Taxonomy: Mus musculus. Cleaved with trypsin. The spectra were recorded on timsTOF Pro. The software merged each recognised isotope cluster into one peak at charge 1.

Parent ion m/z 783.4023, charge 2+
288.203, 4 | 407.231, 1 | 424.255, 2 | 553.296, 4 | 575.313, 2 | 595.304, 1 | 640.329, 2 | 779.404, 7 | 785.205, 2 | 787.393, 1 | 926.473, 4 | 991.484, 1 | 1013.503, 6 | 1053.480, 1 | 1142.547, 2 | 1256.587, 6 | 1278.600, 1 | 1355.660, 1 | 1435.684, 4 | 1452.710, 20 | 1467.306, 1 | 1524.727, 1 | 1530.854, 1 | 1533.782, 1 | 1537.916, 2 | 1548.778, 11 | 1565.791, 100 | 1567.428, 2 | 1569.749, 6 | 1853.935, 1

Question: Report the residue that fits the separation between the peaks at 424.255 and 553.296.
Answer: With a residue mass of 129.043, glutamate (E) matches the gap of 129.041.

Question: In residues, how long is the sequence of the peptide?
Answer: 14 residues.

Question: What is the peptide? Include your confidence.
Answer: LPVNESFGFTADLR
Est. probability: 0.99

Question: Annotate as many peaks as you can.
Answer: 288.203: y2; 407.231: b4-NH3; 424.255: b4; 553.296: b5; 575.313: y5; 640.329: b6; 779.404: y7; 787.393: b7; 926.473: y8; 991.484: b9; 1013.503: y9; 1142.547: y10; 1256.587: y11; 1278.600: b12; 1355.660: y12; 1435.684: y13-NH3; 1452.710: y13; 1565.791: precursor